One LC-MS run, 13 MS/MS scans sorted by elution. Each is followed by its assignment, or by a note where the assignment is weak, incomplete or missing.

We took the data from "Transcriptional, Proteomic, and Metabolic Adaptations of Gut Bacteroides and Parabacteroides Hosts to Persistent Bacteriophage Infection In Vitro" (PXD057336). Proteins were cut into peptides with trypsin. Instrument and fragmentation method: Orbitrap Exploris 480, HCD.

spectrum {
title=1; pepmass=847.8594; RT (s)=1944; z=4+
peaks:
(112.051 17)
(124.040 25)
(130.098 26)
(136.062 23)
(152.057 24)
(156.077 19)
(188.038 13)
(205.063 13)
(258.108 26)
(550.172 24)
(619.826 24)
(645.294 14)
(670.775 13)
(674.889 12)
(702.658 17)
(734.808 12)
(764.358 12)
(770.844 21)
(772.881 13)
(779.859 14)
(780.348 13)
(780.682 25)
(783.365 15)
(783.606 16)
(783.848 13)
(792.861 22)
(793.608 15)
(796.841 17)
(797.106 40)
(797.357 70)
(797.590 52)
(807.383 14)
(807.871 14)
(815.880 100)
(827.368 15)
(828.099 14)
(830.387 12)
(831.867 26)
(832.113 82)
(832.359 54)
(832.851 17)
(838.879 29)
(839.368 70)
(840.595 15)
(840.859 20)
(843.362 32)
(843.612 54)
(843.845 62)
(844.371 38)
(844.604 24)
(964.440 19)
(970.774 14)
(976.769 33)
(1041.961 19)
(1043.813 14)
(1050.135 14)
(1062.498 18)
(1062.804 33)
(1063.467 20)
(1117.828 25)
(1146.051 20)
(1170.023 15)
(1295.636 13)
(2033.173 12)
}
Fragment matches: none made
Best match: no peptide assigned
Observed mass: 3387.408 Da

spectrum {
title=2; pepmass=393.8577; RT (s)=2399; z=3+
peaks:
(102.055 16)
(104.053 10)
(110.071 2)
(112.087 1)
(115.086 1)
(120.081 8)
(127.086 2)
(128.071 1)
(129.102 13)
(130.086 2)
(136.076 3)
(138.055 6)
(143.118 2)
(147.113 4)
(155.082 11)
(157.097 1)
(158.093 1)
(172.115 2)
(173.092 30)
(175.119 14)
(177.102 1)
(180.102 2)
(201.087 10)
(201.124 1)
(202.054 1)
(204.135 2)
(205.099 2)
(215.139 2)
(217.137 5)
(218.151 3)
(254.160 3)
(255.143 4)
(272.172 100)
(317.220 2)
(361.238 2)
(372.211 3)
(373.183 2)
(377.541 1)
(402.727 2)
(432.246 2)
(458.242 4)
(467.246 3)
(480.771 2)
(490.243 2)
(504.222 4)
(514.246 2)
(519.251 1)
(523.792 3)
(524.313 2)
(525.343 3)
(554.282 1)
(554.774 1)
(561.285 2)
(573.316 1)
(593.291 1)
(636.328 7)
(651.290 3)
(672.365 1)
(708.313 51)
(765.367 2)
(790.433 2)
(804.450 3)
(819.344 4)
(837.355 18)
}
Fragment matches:
175.119	y1
272.172	y2
490.243	y8²⁺
201.087	b2
158.093	y1-NH3
254.160	y2-H2O
255.143	y2-NH3
173.092	a2
177.102	internal-GF-CO
205.099	internal-GF
373.183	internal-TRD
504.222	internal-MTRD
102.055	imm E
104.053	imm M
112.087	imm R-NH3
120.081	imm F
Best match: AEGFMTRDPR
ID confidence: 50%
Runners-up: anything else [50%]
Observed mass: 1178.551 Da

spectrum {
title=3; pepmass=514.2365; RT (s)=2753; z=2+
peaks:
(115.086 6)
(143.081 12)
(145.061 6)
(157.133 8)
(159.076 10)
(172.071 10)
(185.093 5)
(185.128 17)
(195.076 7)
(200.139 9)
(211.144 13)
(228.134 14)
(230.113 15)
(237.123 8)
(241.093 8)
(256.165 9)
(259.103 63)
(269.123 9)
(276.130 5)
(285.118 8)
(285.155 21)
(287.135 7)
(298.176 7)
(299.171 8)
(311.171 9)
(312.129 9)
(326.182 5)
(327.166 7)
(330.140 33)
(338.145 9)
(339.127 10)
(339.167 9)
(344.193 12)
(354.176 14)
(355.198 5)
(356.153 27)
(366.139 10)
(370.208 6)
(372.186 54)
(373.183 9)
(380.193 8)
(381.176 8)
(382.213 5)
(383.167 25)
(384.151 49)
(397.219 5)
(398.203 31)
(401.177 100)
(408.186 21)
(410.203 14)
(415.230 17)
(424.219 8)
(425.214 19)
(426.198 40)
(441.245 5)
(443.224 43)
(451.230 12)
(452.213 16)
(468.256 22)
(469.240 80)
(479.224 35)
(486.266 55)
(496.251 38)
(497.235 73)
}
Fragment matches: none made
Best match: unknown
Observed mass: 1026.458 Da

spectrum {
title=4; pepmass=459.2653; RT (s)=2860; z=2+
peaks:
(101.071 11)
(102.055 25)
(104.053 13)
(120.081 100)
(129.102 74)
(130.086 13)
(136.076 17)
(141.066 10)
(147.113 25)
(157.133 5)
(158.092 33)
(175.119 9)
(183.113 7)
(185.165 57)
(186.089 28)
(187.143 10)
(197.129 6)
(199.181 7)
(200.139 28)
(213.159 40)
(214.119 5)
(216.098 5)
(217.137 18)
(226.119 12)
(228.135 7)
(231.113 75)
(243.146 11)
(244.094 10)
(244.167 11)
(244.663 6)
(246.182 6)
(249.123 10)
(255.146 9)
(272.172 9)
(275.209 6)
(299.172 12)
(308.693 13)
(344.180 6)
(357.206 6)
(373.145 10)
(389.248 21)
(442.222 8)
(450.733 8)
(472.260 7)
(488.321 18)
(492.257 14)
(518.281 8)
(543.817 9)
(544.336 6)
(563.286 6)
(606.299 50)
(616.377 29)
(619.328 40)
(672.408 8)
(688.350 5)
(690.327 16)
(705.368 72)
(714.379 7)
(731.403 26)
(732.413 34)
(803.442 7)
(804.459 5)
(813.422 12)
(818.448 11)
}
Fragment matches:
175.119	y1
272.172	y2
492.257	y4
606.299	y5
705.368	y6
818.448	y7
213.159	b2
158.092	y1-NH3
255.146	y2-NH3
185.165	a2
136.076	imm Y
Best match: VLVNGYPR
ID confidence: 95%
PTMs: none
Chemical formula: C42H68N12O11
Precursor mass error: +3.3 ppm
Bonds covered: 6 of 7
Observed mass: 916.516 Da
Order not shown by the fragments: G5-Y6
Probable second peptide in the scan: EFNEEVKNIDGAVNKK [z=4] - y1 147.113, y2 275.209, y3 389.248, y4 488.321, y6 616.377, y7 731.403

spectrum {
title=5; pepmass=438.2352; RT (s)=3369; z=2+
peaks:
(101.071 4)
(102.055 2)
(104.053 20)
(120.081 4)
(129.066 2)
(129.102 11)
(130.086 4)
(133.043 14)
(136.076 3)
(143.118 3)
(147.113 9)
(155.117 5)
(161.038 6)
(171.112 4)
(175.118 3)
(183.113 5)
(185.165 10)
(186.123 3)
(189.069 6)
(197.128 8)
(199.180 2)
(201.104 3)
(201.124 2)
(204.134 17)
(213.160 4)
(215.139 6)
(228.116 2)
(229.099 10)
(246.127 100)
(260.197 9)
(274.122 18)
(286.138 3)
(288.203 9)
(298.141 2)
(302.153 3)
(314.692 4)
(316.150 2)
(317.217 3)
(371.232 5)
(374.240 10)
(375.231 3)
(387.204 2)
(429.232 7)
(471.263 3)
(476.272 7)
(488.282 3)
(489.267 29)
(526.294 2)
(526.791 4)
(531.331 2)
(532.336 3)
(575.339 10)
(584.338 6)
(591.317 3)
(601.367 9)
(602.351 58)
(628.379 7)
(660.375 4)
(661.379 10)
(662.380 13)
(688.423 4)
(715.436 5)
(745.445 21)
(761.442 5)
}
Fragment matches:
147.113	y1
260.197	y2
374.240	y3
489.267	y4
602.351	y5
274.122	b2
387.204	b3
129.102	y1-H2O
130.086	y1-NH3
584.338	y5-H2O
246.127	a2
429.232	prec-H2O²⁺
Best match: SWLDNLK
ID confidence: 40%
Runners-up: SWIDNLK [40%]; anything else [20%]
The sequence fits with Ile and with Leu.
Observed mass: 874.456 Da
Probable second peptide in the scan: MGIVTDIK [z=2] - b2 189.069, b3 302.153, y4 476.272, y5 575.339, y6 688.423, y7 745.445

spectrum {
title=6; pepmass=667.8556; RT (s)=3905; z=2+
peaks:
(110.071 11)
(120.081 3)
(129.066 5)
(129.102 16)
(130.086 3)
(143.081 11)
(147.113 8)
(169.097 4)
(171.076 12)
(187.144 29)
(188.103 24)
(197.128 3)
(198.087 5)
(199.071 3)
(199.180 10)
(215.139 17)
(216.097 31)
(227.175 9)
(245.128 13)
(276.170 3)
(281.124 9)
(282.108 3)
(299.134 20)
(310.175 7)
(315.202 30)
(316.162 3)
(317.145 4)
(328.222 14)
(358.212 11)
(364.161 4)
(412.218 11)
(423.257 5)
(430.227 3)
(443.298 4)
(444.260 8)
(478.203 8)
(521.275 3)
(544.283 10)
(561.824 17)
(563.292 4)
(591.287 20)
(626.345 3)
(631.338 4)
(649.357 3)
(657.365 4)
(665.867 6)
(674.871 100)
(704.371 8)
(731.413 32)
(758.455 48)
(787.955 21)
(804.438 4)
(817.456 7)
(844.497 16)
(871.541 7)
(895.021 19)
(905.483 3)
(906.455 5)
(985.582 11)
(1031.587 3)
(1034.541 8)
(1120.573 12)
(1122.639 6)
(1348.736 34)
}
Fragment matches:
544.283	y5
657.365	y6
804.438	y7
905.483	y8
1120.573	y11
215.139	b2
430.227	b5
197.128	b2-H2O
412.218	b5-H2O
187.144	a2
120.081	imm F
Best match: TIGGTTFLPGTNR
ID confidence: 90%
PTMs: none
Chemical formula: C58H95N17O19
Precursor mass error: -1.8 ppm
Bonds covered: 5 of 12
Observed mass: 1333.697 Da
Order not shown by the fragments: T1-I2, G3-T5, P9-R13
Probable second peptide in the scan: NTTIIIPEHNIPAFKPAK [z=3] - y1 147.113, b2 216.097, y3 315.202, b3 317.145, y4 443.298, y7 758.455, y8 871.541, y9 985.582, y10 1122.639, y12 1348.736

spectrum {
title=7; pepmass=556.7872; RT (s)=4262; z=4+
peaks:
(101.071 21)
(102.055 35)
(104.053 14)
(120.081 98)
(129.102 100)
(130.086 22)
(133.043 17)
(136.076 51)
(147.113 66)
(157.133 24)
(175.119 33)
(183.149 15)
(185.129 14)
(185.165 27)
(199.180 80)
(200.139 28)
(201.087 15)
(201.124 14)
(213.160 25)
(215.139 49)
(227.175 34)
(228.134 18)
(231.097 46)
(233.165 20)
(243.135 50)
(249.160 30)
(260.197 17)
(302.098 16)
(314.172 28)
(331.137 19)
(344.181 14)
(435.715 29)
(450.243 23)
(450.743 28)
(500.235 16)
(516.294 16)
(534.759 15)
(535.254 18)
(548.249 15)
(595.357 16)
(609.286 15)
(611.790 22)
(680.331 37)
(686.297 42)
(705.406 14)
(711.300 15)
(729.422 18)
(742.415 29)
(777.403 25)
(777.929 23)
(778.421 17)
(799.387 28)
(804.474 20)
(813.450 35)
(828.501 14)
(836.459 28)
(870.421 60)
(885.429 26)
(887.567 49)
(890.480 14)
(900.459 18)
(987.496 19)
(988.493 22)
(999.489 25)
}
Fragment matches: none made
Best match: no peptide assigned
Observed mass: 2223.120 Da

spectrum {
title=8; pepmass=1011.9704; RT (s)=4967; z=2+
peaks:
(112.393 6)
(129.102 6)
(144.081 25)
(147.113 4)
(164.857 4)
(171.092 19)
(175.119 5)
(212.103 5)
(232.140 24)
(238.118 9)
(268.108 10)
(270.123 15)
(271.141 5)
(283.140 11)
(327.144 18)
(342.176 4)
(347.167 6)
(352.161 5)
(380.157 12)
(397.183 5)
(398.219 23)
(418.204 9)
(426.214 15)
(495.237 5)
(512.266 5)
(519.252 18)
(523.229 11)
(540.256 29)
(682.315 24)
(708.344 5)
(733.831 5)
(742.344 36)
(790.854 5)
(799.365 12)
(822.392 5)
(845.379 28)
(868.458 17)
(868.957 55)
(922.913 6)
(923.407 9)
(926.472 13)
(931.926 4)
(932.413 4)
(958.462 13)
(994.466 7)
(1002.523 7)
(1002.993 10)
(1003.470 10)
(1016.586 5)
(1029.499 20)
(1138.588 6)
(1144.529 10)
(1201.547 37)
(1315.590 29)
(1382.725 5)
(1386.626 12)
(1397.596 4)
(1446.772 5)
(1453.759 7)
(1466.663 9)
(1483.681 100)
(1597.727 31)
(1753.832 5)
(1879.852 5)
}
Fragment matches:
175.119	y1
232.140	y2
347.167	y3
845.379	y7
1315.590	b11
426.214	y4-H2O
Best match: LEPNDFPTYTHTYPDGR
ID confidence: 35%
Runners-up: anything else [65%]
Observed mass: 2021.926 Da

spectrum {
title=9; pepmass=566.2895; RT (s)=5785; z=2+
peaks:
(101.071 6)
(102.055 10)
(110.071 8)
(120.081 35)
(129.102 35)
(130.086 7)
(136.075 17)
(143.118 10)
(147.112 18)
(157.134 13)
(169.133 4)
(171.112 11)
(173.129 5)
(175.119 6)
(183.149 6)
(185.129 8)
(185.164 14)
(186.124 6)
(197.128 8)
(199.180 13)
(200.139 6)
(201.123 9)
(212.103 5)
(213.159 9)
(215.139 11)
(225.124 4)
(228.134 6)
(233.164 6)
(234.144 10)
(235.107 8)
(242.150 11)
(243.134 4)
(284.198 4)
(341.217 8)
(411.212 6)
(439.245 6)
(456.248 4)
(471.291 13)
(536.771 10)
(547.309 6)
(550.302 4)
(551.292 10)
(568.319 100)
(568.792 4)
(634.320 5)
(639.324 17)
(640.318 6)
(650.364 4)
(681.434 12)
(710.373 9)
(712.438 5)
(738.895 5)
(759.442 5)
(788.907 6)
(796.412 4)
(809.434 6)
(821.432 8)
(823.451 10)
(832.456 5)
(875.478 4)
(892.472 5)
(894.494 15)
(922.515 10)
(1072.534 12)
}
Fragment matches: none made
Best match: no peptide assigned
Observed mass: 1130.564 Da

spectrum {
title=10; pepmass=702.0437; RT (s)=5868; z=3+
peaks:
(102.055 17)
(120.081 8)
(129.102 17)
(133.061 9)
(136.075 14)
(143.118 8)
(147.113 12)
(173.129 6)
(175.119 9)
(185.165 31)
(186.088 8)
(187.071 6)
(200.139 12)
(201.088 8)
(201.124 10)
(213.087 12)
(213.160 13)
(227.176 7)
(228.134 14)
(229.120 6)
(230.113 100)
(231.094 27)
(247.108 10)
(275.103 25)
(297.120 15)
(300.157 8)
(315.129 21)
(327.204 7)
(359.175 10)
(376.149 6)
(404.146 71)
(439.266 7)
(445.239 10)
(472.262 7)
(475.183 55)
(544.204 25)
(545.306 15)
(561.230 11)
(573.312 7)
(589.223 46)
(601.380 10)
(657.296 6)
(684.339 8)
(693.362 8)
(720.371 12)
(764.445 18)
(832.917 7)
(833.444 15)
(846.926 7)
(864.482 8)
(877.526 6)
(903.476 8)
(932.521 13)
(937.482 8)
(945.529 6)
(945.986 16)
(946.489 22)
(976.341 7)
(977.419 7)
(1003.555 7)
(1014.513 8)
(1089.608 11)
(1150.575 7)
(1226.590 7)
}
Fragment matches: none made
Best match: unknown
Observed mass: 2103.109 Da

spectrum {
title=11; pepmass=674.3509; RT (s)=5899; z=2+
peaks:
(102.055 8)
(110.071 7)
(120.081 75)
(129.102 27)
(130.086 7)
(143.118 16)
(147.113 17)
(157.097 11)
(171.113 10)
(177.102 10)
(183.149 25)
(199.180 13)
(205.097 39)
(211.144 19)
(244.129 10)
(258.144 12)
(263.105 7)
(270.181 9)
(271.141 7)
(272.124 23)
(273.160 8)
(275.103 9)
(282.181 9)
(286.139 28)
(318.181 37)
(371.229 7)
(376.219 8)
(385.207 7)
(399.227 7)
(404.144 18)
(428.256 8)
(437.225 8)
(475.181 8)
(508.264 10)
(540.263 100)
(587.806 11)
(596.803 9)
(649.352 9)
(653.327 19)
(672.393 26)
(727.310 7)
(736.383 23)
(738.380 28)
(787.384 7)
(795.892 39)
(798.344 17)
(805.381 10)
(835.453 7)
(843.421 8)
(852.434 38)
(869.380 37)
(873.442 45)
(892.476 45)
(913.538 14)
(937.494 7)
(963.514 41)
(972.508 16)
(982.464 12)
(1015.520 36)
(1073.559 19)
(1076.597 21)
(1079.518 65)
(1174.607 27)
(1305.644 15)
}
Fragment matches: none made
Best match: none found
Observed mass: 1346.687 Da
Part of the spectrum fits: FGILDGLMTTVHSTTATQK [z=3] - y1 147.113, b2 205.097, b3 318.181, y3 376.219, y6 649.352, y7 736.383, y8 873.442, y9 972.508, y10 1073.559, y11 1174.607, y12 1305.644

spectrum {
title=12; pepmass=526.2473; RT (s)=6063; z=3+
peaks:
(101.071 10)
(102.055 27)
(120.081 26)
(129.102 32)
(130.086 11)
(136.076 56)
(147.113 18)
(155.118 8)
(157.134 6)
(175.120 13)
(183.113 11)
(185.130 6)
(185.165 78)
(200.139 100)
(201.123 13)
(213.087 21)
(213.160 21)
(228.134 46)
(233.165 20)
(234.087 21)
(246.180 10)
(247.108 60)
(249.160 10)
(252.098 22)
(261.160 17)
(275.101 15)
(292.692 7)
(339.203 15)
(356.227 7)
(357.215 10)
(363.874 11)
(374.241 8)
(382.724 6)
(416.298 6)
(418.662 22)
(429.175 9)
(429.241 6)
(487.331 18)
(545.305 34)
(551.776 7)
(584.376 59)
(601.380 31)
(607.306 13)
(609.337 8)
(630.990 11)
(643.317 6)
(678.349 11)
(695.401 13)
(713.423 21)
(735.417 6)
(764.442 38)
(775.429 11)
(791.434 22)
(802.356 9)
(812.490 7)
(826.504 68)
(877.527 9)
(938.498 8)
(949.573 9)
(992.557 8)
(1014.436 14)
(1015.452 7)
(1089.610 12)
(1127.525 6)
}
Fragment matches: none made
Best match: unidentified
Observed mass: 1575.720 Da
Part of the spectrum fits: VINLDKDSEPDIYNAIKR [z=4] - y1 175.120, b2 213.160, y3 416.298, y5 601.380, y6 764.442, y7 877.527, y8 992.557, y9 1089.610

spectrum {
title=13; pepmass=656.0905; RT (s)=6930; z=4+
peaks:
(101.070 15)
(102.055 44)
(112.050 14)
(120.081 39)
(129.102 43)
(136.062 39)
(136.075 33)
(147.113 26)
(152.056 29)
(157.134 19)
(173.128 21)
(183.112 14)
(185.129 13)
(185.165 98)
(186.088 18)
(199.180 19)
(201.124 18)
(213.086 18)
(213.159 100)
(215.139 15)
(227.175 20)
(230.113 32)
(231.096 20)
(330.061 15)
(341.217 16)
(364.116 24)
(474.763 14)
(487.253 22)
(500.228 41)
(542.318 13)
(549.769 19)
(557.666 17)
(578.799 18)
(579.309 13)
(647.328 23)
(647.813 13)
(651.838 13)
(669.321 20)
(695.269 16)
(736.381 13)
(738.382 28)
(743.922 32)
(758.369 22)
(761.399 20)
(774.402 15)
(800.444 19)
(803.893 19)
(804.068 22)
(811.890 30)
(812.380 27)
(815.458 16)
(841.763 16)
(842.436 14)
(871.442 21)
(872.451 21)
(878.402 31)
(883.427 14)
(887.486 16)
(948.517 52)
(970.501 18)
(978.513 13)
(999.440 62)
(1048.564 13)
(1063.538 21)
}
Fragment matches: none made
Best match: no peptide assigned
Observed mass: 2620.333 Da